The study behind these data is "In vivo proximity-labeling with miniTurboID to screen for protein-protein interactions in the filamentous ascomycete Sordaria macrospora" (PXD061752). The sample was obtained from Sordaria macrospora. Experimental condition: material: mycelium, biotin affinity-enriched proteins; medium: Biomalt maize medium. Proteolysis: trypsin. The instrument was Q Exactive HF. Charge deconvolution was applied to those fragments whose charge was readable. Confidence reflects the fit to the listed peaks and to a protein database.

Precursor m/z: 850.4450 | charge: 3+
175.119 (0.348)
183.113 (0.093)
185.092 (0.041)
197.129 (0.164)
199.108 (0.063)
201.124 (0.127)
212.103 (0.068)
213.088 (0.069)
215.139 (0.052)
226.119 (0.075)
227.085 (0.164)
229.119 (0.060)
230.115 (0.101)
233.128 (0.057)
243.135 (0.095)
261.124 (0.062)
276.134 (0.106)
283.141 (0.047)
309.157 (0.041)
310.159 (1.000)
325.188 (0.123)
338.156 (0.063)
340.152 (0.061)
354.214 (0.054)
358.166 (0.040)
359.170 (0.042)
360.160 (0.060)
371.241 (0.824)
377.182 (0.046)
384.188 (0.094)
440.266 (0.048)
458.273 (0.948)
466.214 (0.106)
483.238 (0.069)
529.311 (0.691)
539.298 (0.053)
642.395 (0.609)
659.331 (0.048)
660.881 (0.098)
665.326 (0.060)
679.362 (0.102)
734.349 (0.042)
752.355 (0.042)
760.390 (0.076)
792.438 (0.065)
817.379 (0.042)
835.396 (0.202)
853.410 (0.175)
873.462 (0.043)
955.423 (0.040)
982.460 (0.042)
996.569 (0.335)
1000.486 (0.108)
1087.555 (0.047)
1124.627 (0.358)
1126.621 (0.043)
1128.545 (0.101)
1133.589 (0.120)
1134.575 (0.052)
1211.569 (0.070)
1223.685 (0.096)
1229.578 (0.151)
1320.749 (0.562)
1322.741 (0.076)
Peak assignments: 175.119 y1, 185.092 int(PS), 197.129 int(PV), 199.108 b2, 212.103 int(QT-H2O), 226.119 int(PQ), 230.115 int(QT), 276.134 int(FQ), 283.141 int(PQG), 309.157 b3-H2O, 325.188 int(PVQ), 354.214 y3-NH3, 359.170 int(TFQ-H2O), 371.241 y3, 377.182 int(TFQ), 384.188 b4, 440.266 y4-H2O, 458.273 y4, 483.238 int(QK[Biotin]), 529.311 y5, 642.395 y6, 660.881 y10 2+, 665.326 b7, 679.362 int(PVQK[Biotin]), 734.349 b8-H2O, 752.355 b8, 835.396 b9-H2O, 853.410 b9, 982.460 b10-H2O, 996.569 y7, 1124.627 y8, 1128.545 b11, 1211.569 b12-H2O, 1223.685 y9, 1229.578 b12, 1320.749 y10
Best hit: TPQGPPSSTFQTPVQK[Biotin]LASPVR (0.90)
Modifications: biotinylation on K16
Calculated monoisotopic mass: 2548.3108 Da
Mass error: +0.9 ppm
Explained intensity: 71%
Backbone bonds with an ion: 15 of 21
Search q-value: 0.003
Source protein: Coronin (SMACR_02227, A0A8S8ZN49)
Order not shown by the fragments: T1-P2, Q3-G4, P5-S7, F10-Q11, P20-V21